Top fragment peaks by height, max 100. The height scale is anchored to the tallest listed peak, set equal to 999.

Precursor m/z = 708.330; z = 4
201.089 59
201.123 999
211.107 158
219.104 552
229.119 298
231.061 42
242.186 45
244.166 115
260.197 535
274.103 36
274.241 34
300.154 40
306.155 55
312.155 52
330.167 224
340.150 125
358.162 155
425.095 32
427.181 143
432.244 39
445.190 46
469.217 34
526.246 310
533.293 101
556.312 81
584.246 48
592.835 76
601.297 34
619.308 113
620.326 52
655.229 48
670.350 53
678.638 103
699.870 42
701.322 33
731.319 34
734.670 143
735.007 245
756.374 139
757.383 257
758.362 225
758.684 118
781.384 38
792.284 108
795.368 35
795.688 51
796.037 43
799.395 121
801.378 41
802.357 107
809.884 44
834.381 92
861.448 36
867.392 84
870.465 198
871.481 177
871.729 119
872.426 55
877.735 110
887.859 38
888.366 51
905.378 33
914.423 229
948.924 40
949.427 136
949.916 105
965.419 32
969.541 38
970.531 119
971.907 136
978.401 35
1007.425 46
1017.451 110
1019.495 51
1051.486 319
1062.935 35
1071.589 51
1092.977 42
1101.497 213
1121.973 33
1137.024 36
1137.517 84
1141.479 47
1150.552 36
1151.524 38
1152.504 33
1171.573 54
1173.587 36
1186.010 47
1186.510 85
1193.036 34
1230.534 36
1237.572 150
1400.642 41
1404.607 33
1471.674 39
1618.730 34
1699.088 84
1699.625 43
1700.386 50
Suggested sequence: TVEVEAPAHYDFAYSVHDEHTGDIK
How sure: confident
Alternatives: none
Modifications: none | Chemical formula: C126H180N32O43 | Calculated monoisotopic mass: 2829.2882 Da | Intensity explained: 54% | Backbone bonds with an ion: 19 of 24 | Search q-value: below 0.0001
Peaks accounted for: y2 (260.197), y4 (432.244), y5 (533.293), y6 (670.350), y7 (799.395), y8 (914.423), y9 (1051.486), y9²⁺ (526.246), y10 (1150.552), y11 (1237.572), y12 (1400.642), y13 (1471.674), y14 (1618.730), y14²⁺ (809.884), y15²⁺ (867.392), y16²⁺ (948.924), y17²⁺ (1017.451), y17³⁺ (678.638), y19²⁺ (1101.497), y19³⁺ (734.670), y20²⁺ (1137.024), y22³⁺ (834.381), b2 (201.123), b3 (330.167), y2-H2O (242.186), y7-H2O (781.384), y19-NH3²⁺ (1092.977), y21-NH3²⁺ (1193.036), b3-H2O (312.155), internal-VE-H2O (211.107), internal-VE (229.119), internal-TGD (274.103), internal-VEA (300.154), internal-PAH (306.155), internal-EVE-H2O (340.150), internal-EVE (358.162), internal-PAHY (469.217), internal-PAHYD (584.246), internal-PAHYDF (731.319), y19³⁺+i (735.007), y20²⁺+i (1137.517)

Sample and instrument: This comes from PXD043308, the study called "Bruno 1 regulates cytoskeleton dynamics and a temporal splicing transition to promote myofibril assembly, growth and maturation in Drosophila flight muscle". Taxonomy: Drosophila melanogaster. Conditions of this sample: material: flight muscle. Proteins were digested with trypsin. Note that the data were acquired on Q Exactive HF with HCD fragmentation.